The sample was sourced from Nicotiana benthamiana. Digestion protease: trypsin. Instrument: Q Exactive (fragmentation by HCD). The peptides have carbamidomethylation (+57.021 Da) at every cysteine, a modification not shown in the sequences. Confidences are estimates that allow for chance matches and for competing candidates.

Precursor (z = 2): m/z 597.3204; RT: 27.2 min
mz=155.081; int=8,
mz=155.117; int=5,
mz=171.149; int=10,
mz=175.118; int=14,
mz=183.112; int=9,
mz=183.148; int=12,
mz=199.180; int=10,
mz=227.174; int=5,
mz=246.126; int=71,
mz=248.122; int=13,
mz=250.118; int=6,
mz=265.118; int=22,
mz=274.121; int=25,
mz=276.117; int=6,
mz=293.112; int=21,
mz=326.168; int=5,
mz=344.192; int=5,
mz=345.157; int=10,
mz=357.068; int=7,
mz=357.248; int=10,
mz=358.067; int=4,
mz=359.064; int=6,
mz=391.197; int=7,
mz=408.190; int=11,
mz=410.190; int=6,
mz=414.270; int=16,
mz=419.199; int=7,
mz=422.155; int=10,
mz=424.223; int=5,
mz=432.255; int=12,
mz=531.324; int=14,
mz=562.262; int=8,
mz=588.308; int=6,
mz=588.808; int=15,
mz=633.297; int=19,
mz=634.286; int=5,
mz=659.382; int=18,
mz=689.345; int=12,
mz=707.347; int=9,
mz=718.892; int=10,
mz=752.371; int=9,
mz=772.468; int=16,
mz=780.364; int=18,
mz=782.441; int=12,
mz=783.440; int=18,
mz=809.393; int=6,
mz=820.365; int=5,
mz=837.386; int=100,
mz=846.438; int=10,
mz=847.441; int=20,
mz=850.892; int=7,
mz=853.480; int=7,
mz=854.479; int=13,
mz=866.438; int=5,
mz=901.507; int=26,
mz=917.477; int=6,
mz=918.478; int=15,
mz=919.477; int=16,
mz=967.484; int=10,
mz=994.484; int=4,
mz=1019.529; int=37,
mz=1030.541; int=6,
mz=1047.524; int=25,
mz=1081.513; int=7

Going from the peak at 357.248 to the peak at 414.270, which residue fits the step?
The distance between the peaks is 57.022, which fits the residue mass of glycine (G), 57.021.

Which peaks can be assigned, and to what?
mz,ion
357.248,y3
414.270,y4
562.262,b4
633.297,b5
780.364,b6
837.386,b7
419.199,b7 2+
1047.524,b9
820.365,b7-NH3
410.190,b7-H2O 2+
752.371,a6
809.393,a7
1019.529,a9
588.308,parent-H2O 2+
588.808,parent-NH3 2+

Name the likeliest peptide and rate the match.
REFEAFGPIK
Certainty: confident, 99%

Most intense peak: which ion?
The ion observed at m/z 837.386 is b7. It represents the first 7 residues (REFEAFG), charge 1+.

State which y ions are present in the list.
y3 and y4.